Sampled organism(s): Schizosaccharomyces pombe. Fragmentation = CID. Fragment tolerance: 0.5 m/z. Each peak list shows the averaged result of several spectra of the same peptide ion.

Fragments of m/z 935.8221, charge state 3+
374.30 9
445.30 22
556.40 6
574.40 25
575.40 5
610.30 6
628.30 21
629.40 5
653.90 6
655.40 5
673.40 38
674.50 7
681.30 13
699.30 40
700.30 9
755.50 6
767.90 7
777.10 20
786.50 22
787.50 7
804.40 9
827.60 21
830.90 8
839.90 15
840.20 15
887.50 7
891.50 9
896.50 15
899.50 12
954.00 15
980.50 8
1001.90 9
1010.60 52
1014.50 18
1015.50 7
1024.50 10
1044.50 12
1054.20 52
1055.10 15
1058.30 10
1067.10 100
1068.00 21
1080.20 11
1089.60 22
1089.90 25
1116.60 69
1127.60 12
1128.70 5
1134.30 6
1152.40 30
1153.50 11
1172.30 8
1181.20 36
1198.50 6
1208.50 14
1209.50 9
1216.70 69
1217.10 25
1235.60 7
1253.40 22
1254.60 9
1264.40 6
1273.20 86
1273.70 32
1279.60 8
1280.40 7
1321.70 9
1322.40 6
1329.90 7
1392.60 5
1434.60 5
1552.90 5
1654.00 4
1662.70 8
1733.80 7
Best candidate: VGDEGGIAPDLQTPQEALDLIVEAINK
Confidence: 99%
Modified residues: none | Molecular formula: C122H201N31O44 | Monoisotopic mass: 2804.4444 Da | Explained intensity: 76% | Bond coverage: 15 of 26 | From protein: Enolase 1-1 (eno101, P40370) | Position in protein: 208-234 | Species: Schizosaccharomyces pombe
Annotated peaks:
  374.30 y3+
  445.30 y4+
  574.40 y5+
  673.40 y6+
  786.50 y7+
  899.50 y8+
  1014.50 y9+
  1127.60 y10+
  1552.90 y14+
  777.10 y14++
  1654.00 y15+
  827.60 y15++
  891.50 y16++
  1054.20 y19++
  1089.90 y20++
  628.30 b7+
  699.30 b8+
  1024.50 b11+
  1152.40 b12+
  804.40 b16++
  839.90 b17++
  896.50 b18++
  954.00 b19++
  1010.60 b20++
  1067.10 b21++
  1116.60 b22++
  1181.20 b23++
  1216.70 b24++
  1273.20 b25++
  556.40 y5-H2O+
  655.40 y6-H2O+
  767.90 y14-H2O++
  610.30 b7-H2O+
  681.30 b8-H2O+
  1235.60 b13-H2O+
  830.90 b17-H2O++
  887.50 b18-H2O++
  1058.30 b21-H2O++
  1172.30 b23-H2O++
  1264.40 b25-H2O++
  575.40 y5+ isotope
  629.40 b7+ isotope
  674.50 y6+ isotope
  700.30 b8+ isotope
  787.50 y7+ isotope
  1015.50 y9+ isotope
  1128.70 y10+ isotope
  1153.50 b12+ isotope